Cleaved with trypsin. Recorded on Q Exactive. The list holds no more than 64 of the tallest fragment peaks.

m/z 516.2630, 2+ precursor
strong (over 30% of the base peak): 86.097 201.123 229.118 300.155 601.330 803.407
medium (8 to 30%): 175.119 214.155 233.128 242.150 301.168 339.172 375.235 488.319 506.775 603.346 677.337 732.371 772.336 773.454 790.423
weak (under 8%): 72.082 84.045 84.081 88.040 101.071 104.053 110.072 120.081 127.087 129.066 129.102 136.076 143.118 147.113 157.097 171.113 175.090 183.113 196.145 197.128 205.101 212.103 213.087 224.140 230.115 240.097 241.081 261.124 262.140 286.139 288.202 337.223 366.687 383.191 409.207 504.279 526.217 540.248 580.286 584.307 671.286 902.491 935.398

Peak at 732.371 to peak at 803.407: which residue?
The spacing comes out at 71.036. That corresponds to alanine (A), residue mass 71.037.

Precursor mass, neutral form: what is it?
The neutral mass is 1030.511 Da, from (m/z − 1.00728) × 2.

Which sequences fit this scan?
DIAMPESLR
How sure: 99%

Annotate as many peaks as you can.
imm(E-H2O): 84.045
imm(L/I): 86.097
a1: 88.040
imm(M): 104.053
y1: 175.119
a2: 201.123
b2: 229.118
y2: 288.202
b3: 300.155
y5^2: 301.168
y6^2: 366.687
y3: 375.235
y4: 504.279
y5-NH3: 584.307
y5: 601.330
y6: 732.371
y7: 803.407

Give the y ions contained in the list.
y1, y2, y3, y4, y5, y6 and y7.

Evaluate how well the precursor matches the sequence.
m/z calculated: 516.2631. Resulting error: -0.3 ppm.